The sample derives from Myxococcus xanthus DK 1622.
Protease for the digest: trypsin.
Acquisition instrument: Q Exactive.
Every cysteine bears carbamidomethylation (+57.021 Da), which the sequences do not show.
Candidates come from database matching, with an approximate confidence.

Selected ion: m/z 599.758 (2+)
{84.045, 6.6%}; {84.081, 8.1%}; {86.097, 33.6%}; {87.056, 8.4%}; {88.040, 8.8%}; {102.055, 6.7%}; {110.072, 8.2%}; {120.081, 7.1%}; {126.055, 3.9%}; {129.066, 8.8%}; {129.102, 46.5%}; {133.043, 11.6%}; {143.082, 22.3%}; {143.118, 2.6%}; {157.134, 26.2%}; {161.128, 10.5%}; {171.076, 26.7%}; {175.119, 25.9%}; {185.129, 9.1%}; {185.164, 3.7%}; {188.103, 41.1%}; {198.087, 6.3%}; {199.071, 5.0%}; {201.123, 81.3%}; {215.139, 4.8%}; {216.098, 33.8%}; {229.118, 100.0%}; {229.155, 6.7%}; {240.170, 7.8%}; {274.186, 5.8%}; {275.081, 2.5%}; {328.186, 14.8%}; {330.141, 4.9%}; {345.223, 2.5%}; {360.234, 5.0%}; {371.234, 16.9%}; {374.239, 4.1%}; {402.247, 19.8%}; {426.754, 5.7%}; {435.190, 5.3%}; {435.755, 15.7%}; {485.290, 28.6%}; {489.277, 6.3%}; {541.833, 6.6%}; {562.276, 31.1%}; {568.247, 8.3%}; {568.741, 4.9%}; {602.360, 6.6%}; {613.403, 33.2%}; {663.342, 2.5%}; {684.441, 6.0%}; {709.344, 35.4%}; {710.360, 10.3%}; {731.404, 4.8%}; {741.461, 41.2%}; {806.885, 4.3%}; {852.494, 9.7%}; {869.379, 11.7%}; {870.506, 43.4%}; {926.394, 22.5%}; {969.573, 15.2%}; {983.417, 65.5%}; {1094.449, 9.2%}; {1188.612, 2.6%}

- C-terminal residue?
  R (arginine).

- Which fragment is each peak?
  87.056 → a1
120.081 → imm(F)
133.043 → imm(C(cam))
175.119 → y1
188.103 → a2
198.087 → b2-H2O
199.071 → b2-NH3
216.098 → b2
274.186 → y2
275.081 → int. GGC
330.141 → b4
345.223 → y3
402.247 → y4
435.190 → y7 2+
562.276 → y5
709.344 → y6
869.379 → y7
926.394 → y8
983.417 → y9

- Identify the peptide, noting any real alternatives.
  NTGGCFCGAVR [0.99]

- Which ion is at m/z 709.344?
  The peak at m/z 709.344 belongs to y6, i.e. the last 6 residues (FCGAVR), charge 1+.

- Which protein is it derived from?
  CENP-V/GFA domain-containing protein (MXAN_5524, Q1D106), residues 4 to 14.

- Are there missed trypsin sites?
  None.

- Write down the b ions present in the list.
  b2 and b4.